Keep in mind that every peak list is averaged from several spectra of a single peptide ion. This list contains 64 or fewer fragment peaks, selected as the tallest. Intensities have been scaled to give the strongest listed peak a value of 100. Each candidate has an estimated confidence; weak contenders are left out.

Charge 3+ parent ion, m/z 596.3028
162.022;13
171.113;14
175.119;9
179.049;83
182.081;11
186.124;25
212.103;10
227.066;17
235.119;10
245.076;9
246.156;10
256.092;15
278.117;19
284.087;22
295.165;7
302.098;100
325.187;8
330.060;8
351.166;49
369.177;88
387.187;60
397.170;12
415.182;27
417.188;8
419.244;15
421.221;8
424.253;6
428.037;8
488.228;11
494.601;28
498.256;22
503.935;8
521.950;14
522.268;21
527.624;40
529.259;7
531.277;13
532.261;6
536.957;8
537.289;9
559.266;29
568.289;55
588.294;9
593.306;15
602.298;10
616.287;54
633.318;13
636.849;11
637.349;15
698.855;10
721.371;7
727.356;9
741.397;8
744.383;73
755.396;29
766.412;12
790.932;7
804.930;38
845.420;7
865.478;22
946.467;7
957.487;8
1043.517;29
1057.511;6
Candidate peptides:
1. RMEAAGKPTDKPNLVC(cam)	0.99
Modifications: carbamidomethylation on C16
Chemical formula: C74H127N23O24S2
Explained intensity: 39%
What each peak is:
179.049	y1
278.117	y2
325.187	internal PNL
417.188	b3
421.221	b8²⁺
424.253	internal PNLV
488.228	b4
522.268	y9²⁺
529.259	b10²⁺
531.277	a5
559.266	b5
588.294	a6
593.306	b11²⁺
602.298	y5
616.287	b6
633.318	b12-NH3²⁺
698.855	b13²⁺
727.356	b7-NH3
744.383	b7
755.396	b14²⁺
804.930	b15²⁺
845.420	y7
946.467	y8
1043.517	y9
1057.511	b10

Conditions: The sample was sourced from Escherichia coli. Dissociation method: HCD.